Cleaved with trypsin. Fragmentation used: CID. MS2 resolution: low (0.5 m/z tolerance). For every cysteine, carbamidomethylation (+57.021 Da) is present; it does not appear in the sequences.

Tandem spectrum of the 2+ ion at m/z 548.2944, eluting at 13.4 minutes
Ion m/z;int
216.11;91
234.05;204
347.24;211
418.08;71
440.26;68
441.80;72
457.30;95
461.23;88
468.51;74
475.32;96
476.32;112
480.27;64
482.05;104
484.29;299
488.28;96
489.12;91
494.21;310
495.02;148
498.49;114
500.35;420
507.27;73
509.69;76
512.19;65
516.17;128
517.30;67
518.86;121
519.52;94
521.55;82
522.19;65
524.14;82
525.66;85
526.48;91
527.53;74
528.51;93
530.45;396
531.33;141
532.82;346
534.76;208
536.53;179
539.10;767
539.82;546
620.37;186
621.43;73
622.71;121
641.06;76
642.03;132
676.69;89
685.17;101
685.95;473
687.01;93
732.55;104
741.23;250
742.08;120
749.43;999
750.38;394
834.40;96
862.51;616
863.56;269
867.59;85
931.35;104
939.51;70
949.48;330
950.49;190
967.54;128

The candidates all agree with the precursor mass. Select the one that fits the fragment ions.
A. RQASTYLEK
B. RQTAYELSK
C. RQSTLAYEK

Choice B, RQTAYELSK.

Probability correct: 99%
Labelled peaks: y2 = 234.05; y3 = 347.24; y4 = 476.32; y8 = 939.51; b4 = 457.30; b5 = 620.37; b6 = 749.43; b7 = 862.51; b8 = 949.48; b4-17 = 440.26; prec-18^2 = 539.10; b6 isotope = 750.38; b7 isotope = 863.56; b8 isotope = 950.49